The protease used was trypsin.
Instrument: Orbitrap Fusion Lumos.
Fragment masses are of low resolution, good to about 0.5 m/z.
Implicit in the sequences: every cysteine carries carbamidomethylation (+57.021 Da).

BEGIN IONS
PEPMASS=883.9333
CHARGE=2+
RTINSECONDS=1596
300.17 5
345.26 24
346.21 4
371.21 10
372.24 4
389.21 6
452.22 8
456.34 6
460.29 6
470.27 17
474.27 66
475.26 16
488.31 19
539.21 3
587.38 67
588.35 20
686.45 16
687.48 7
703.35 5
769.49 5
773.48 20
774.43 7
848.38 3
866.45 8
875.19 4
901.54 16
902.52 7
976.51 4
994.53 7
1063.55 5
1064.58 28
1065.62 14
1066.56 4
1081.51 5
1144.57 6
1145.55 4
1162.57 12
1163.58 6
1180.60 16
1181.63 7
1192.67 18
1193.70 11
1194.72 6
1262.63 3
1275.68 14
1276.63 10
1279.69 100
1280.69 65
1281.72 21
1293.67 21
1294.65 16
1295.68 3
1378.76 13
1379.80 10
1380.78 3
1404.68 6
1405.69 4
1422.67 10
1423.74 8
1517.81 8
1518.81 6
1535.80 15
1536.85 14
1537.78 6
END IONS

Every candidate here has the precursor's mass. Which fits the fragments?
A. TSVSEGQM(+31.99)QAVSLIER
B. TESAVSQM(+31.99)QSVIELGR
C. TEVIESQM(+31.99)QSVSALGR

Answer: B
b and y ions with a match: 0 for A, 20 for B and 4 for C.

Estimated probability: 0.90
Explained peaks: 300.17 (b3-H2O); 345.26 (y3); 371.21 (b4-H2O); 389.21 (b4); 456.34 (y4-H2O); 460.29 (a5); 470.27 (b5-H2O); 474.27 (y4); 475.26 (y4+i); 488.31 (b5); 587.38 (y5); 588.35 (y5+i); 686.45 (y6); 687.48 (y6+i); 703.35 (b7); 773.48 (y7); 774.43 (y7+i); 848.38 (b8-H2O); 866.45 (b8); 875.19 (prec-H2O(2+)); 901.54 (y8); 902.52 (y8+i); 976.51 (b9-H2O); 994.53 (b9); 1063.55 (b10-H2O); 1064.58 (y9); 1065.62 (y9+i); 1081.51 (b10); 1162.57 (b11-H2O); 1180.60 (b11); 1181.63 (b11+i); 1192.67 (y10); 1193.70 (y10+i); 1262.63 (y11-NH3); 1275.68 (b12-H2O); 1279.69 (y11); 1280.69 (y11+i); 1293.67 (b12); 1294.65 (b12+i); 1378.76 (y12); 1379.80 (y12+i); 1404.68 (b13-H2O); 1422.67 (b13); 1423.74 (b13+i); 1517.81 (b14-H2O); 1535.80 (b14); 1536.85 (y14); 1537.78 (y14+i)